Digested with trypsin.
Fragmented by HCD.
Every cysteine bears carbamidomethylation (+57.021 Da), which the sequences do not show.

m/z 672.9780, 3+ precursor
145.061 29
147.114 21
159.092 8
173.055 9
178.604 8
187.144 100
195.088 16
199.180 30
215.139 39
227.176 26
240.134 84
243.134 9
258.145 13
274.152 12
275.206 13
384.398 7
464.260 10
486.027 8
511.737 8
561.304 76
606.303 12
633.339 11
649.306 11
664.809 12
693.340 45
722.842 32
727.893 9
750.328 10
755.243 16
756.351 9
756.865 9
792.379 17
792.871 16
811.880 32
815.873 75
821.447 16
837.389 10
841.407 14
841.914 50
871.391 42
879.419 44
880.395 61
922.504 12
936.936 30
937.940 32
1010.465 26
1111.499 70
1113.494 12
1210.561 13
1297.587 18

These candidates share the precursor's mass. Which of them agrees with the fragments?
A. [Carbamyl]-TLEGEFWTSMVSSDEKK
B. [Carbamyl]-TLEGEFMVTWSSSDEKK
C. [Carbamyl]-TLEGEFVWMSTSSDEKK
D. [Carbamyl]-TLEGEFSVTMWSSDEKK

Select D ([Carbamyl]-TLEGEFSVTMWSSDEKK). A count of matched b and y ions gives 13 for A, 12 for B, 12 for C and 15 for D.

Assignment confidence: 99%
Peaks accounted for:
| m/z | ion |
|---|---|
| 145.061 | b1 |
| 147.114 | y1 |
| 159.092 | imm(W) |
| 215.139 | internal-LE-CO |
| 240.134 | b2-H2O |
| 243.134 | internal-LE |
| 258.145 | b2 |
| 275.206 | y2 |
| 606.303 | y5 |
| 649.306 | y11++ |
| 693.340 | y6 |
| 722.842 | y12++ |
| 815.873 | y14++ |
| 871.391 | y15-H2O++ |
| 879.419 | y7 |
| 880.395 | y15++ |
| 936.936 | y16++ |
| 1010.465 | y8 |
| 1111.499 | y9 |
| 1210.561 | y10 |